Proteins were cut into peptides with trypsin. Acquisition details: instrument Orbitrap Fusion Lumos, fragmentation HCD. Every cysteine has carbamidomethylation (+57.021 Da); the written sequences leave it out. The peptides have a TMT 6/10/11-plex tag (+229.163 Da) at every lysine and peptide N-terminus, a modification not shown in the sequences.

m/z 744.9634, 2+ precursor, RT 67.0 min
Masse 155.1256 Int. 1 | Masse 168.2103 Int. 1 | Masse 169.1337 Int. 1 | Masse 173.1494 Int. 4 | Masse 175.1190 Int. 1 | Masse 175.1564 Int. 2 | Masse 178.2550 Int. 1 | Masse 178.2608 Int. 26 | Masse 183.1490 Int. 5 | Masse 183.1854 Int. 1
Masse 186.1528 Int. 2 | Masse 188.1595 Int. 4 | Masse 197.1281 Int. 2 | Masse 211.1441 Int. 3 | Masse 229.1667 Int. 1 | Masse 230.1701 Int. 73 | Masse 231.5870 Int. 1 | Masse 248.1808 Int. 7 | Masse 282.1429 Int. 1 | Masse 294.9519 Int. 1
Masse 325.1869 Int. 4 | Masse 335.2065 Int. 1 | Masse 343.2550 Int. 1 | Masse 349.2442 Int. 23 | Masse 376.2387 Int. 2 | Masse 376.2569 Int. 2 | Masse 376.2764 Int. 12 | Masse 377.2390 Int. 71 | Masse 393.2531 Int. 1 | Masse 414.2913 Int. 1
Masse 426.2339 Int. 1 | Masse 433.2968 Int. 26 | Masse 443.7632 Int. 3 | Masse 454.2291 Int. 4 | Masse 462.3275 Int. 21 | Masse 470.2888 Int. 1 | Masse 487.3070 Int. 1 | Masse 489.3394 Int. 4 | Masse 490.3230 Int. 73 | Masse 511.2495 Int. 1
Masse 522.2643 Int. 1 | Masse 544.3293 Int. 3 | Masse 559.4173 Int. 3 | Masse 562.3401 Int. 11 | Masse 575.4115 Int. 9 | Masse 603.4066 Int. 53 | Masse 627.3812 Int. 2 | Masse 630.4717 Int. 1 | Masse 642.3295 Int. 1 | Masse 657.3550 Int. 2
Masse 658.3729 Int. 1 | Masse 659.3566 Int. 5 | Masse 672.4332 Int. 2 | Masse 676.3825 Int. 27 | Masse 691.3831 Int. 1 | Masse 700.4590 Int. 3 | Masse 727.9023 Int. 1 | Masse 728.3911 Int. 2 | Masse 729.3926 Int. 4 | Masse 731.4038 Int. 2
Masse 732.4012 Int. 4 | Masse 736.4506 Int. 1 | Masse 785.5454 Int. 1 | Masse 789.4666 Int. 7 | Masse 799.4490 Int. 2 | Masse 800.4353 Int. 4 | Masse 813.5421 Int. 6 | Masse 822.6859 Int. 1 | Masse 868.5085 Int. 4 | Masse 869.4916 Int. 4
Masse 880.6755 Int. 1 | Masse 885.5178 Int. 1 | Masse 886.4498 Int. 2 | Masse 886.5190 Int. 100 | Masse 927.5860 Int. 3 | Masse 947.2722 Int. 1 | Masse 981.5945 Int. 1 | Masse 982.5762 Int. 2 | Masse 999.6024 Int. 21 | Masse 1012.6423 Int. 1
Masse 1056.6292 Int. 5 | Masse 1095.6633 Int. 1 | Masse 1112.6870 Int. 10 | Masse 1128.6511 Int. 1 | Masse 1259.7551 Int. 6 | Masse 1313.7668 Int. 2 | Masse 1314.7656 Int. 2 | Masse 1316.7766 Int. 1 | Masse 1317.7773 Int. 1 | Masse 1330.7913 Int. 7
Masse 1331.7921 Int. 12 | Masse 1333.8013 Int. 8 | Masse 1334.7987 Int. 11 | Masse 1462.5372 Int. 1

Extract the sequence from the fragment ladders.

A precursor at m/z 744.9634 with charge 2+ means a neutral mass of 1487.912 Da.

y-ion ladder, read starting at the C-terminus, from H2O plus a proton (19.018):
y1 376.2764: +357.2586 = K(+229.16)
y2 433.2968: +57.0204 = G
y3 562.3401: +129.0433 = E
y4 676.3825: +114.0424 = N
y5 789.4666: +113.0841 = L/I
y6 886.5190: +97.0524 = P
y7 999.6024: +113.0834 = L/I
y8 1112.6870: +113.0846 = L/I
Remaining mass between the last y ion and MH+: 376.23 = F with the terminal +229.16

b ions read from the N-terminal end; the starting point is a proton (1.007):
b1 377.2390: +376.2317 = F with the terminal +229.16
b2 490.3230: +113.0840 = L/I
b3 603.4066: +113.0836 = L/I
b4 700.4590: +97.0524 = P
b5 813.5421: +113.0831 = L/I
b6 927.5860: +114.0439 = N
b7 1056.6292: +129.0432 = E
Gap from the last b ion to MH+ - H2O: 414.28 = a mass that would fit G + K(+229.16)

The matching sequence is FILPINEGK, which has a calculated mass of 1487.912 Da. The mass differences alone cannot distinguish L from I.

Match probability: 99%
Matched peaks:
internal-LP-CO: 183.15
internal-LP: 211.14
whole tag: 230.17
internal-PIN: 325.19
a1: 349.24
y1: 376.28
b1: 377.24
y2: 433.30
y6 2+: 443.76
internal-PINE: 454.23
a2: 462.33
b2: 490.32
internal-PINEG: 511.25
y3-H2O: 544.33
y3: 562.34
a3: 575.41
b3: 603.41
y4-H2O: 658.37
y4-NH3: 659.36
y4: 676.38
b4: 700.46
prec-NH3 2+: 736.45
a5: 785.55
y5: 789.47
b5: 813.54
y6-H2O: 868.51
y6-NH3: 869.49
y6: 886.52
b6: 927.59
y7-H2O: 981.59
y7-NH3: 982.58
y7: 999.60
b7: 1056.63
y8-NH3: 1095.66
y8: 1112.69